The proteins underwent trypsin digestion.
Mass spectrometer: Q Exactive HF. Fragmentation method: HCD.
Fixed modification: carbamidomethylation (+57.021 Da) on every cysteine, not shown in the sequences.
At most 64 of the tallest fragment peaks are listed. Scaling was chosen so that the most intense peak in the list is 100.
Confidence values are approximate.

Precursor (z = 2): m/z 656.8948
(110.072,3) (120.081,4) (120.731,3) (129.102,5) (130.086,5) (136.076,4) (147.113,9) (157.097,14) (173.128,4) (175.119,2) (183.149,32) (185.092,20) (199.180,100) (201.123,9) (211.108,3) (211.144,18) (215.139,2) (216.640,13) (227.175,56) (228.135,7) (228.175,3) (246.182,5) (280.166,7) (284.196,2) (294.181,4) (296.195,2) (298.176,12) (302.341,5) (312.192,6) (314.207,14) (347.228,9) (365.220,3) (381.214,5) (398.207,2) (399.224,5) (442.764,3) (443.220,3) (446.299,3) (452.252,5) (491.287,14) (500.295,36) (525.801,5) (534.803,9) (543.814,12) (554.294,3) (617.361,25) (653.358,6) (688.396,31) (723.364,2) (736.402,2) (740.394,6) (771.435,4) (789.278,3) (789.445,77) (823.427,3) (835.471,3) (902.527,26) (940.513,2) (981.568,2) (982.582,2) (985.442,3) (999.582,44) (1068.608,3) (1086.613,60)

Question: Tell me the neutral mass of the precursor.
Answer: 1311.775 Da, which is the difference m/z − 1.00728 multiplied by 2.

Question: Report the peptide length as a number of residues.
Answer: It contains 13 residues.

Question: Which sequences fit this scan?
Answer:
#1 IISPLTAGNVTVK	99%

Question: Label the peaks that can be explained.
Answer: {"129.10": "y1-H2O", "130.09": "y1-NH3", "147.11": "y1", "157.10": "internal SP-CO", "173.13": "internal IS-CO", "183.15": "internal PL-CO", "185.09": "internal SP", "199.18": "a2", "201.12": "internal IS", "211.14": "internal PL", "215.14": "internal LT", "227.18": "b2", "246.18": "y2", "280.17": "internal ISP-H2O", "294.18": "internal PLT-H2O", "296.20": "b3-H2O", "298.18": "internal ISP", "312.19": "internal PLT", "314.21": "b3", "347.23": "y3", "399.22": "internal SPLT", "442.76": "y9-H2O 2+", "446.30": "y4", "491.29": "y10-H2O 2+", "500.30": "y10 2+", "534.80": "y11-H2O 2+", "543.81": "y11 2+", "554.29": "internal PLTAGN", "617.36": "y6", "688.40": "y7", "771.44": "y8-H2O", "789.45": "y8", "902.53": "y9", "981.57": "y10-H2O", "999.58": "y10", "1068.61": "y11-H2O", "1086.61": "y11"}

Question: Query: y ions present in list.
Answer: y1, y2, y3, y4, y6, y7, y8, y9, y10 and y11.